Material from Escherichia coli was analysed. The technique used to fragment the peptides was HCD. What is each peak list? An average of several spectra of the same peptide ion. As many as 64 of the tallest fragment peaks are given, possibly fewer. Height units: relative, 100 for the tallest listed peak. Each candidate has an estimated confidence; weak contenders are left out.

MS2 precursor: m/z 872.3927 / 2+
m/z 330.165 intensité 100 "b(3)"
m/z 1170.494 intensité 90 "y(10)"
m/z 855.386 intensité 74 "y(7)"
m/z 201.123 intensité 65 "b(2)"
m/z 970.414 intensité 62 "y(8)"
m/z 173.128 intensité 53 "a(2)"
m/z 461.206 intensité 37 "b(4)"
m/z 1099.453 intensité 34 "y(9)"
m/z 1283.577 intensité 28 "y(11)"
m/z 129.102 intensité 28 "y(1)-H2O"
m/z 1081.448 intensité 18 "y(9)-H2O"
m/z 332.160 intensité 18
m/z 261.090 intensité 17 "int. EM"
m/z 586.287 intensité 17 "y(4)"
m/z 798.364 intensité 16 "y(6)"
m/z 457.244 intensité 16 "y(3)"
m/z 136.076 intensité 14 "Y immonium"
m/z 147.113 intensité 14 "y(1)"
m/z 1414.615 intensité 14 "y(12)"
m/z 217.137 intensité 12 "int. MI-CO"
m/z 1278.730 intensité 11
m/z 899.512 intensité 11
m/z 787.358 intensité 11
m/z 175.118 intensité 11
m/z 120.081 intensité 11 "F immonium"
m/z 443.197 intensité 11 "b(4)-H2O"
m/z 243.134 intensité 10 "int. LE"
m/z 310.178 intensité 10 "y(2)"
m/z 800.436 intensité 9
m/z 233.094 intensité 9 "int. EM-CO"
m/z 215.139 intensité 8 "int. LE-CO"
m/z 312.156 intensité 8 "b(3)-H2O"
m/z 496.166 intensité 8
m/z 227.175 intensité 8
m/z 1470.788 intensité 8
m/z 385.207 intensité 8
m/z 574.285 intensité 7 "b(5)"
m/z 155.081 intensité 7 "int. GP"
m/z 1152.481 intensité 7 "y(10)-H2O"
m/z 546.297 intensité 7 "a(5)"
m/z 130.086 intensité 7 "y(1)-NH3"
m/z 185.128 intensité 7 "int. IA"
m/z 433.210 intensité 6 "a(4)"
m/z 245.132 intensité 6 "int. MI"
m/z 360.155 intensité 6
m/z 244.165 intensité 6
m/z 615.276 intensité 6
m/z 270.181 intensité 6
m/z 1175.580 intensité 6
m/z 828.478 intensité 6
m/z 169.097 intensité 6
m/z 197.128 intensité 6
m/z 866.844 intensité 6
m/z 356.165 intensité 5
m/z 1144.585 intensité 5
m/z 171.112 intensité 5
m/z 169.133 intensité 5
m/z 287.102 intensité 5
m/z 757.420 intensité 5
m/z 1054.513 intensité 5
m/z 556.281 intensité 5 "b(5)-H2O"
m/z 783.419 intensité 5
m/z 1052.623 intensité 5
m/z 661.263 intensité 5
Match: SLEMIAEN[Deamidated]GPDEFYK (99%)
Modified residues: deamidation on N8
Formula: C77H114N16O28S
Intensity explained: 80%
Backbone bonds with an ion: 12 of 14
Source protein: Glutathione hydrolase proenzyme (ggt, P18956)